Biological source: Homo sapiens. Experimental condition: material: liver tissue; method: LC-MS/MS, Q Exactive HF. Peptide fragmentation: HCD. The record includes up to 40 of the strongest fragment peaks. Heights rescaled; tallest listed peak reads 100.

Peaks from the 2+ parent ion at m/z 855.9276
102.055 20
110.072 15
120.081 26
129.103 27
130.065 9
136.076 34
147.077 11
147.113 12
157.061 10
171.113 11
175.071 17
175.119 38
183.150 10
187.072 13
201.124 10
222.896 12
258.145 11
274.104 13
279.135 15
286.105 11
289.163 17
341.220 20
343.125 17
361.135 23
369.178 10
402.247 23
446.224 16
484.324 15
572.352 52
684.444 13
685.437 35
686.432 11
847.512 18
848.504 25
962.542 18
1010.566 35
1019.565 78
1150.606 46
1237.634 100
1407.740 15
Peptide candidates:
1) SSEGLSMGNYIGLINR: very high, 99%
Calculated monoisotopic mass: 1709.8407 Da; Mass error: -0.0 ppm; Explained intensity: 73%; Taxon: Homo sapiens; Neutral mass: 1709.841 Da; Order not shown by the fragments: G12-L13
Fragment assignments: 1237.634 y11+; 1019.565 y9+; 572.352 y5+; 1150.606 y10+; 175.119 y1+; 685.437 y6+; 136.076 imm. Y; 848.504 y7+; 402.247 y3+; 361.135 b4+; 341.220 int. LIN; 102.055 imm. E; 962.542 y8+; 343.125 b4-H2O+; 175.071 b2+; 289.163 y2+; 1407.740 y13+; 187.072 int. EG; 274.104 int. SEG; 258.145 int. GLS; 286.105 b3-H2O+; 171.113 int. GL; 147.077 a2+; 157.061 b2-H2O+; 201.124 int. LS